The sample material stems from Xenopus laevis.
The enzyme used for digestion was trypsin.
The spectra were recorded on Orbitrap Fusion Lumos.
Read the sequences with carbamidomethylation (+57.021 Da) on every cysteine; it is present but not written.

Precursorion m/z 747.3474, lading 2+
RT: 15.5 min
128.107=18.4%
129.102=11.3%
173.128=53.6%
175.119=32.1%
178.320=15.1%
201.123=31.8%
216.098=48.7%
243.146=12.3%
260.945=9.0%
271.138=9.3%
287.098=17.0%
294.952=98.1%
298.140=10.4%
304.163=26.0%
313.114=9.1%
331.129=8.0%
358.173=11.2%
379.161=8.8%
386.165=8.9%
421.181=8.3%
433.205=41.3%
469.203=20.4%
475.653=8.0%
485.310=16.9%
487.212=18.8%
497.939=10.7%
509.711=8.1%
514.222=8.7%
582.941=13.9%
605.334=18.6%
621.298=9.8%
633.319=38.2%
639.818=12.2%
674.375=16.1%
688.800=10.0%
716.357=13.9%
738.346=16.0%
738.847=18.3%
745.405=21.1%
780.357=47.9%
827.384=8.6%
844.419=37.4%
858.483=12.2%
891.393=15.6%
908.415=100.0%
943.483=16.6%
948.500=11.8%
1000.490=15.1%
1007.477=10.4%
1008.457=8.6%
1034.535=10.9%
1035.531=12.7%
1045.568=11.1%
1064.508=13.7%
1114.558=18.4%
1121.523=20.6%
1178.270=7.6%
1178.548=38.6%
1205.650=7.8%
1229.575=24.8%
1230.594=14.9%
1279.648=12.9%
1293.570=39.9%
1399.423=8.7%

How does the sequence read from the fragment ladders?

Precursor record: m/z 747.3474 | charge 2+ | neutral mass 1492.680 Da.

y ladder, starting at 19.018 for water plus a proton, read from the C-terminus:
y1 175.119: +156.101 = R
y2 304.163: +129.044 = E
y3 433.205: +129.042 = E
y5 633.319: +200.114 = a gap, perhaps L/I + S, or T + V
y6 780.357: +147.038 = M(+15.99)
y7 908.415: +128.058 = Q
y8 1007.477: +99.062 = V
y9 1064.508: +57.031 = G
y10 1121.523: +57.015 = G
y11 1178.548: +57.025 = G
y12 1293.570: +115.022 = D
Step from the final y ion to the whole peptide (MH+): 200.12 = a gap, perhaps L/I + S, or T + V

b series from the N-terminal end, starting value H+ (1.007):
b2 201.123: +200.116 = a gap, perhaps L/I + S, or T + V
b(n) 487.212: +286.089 = an open gap

What the steps support is [gap 200.116]DGGGVQM[Oxidation][gap 200.114]EER; they leave the rest open.

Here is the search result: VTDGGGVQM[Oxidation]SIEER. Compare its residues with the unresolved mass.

200.116: VT, 200.116 by calculation
200.114: SI, 200.116 by calculation
Total: 1492.683 Da calculated, 1492.680 Da from the precursor.

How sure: confident, 99%
Annotation: y1 +R (175.12); y2 +E (304.16); y3 +E (433.21); y5 +SI (633.32); y6 +M[Oxidation] (780.36); y7 +Q (908.42); y8 +V (1007.48); y9 +G (1064.51); y10 +G (1121.52); y11 +G (1178.55); y12 +D (1293.57); b2 +VT (201.12); b6 (487.21); y6-CH4SO (716.36); y7-CH4SO (844.42); y7-NH3 (891.39); y8-CH4SO (943.48); y12-CH4SO (1229.58); y13-H2O++ (688.80); b3-H2O (298.14); b6-H2O (469.20); a2 (173.13); precursor-H2O++ (738.35); precursor-NH3++ (738.85); int. GGGV (271.14); int. DGGG (287.10)